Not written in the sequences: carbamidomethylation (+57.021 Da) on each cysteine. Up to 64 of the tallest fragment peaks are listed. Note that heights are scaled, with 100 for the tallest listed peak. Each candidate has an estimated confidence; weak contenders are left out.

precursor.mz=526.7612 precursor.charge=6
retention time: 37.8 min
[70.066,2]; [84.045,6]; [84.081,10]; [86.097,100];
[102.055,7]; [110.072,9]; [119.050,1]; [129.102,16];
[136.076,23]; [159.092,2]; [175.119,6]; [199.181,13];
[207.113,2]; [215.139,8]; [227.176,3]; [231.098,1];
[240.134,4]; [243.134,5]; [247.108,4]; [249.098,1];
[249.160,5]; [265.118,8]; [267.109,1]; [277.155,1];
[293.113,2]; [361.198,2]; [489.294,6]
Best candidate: LLLEYLEEKYEEHLYERDEGDKWR (0.60)
Measured neutral mass: 3154.524 Da
Fragment annotation: 175.119 = y1, 361.198 = y2, 489.294 = y3, 227.176 = b2, 199.181 = a2, 215.139 = int. LE-CO, 243.134 = int. LE, 249.098 = int. EH-H2O, 249.160 = int. YL-CO, 265.118 = int. EY-CO, 267.109 = int. EH, 277.155 = int. YL, 293.113 = int. EY, 84.045 = imm. E-H2O, 84.081 = imm. K-NH3, 86.097 = imm. L/I, 102.055 = imm. E, 110.072 = imm. H, 136.076 = imm. Y, 159.092 = imm. W

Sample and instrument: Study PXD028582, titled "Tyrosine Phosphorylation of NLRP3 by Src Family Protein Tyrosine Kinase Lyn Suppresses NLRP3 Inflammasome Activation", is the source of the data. Sample source (organism): Mus musculus. Digestion of the proteins employed trypsin. What were the spectra measured on? Q Exactive HF.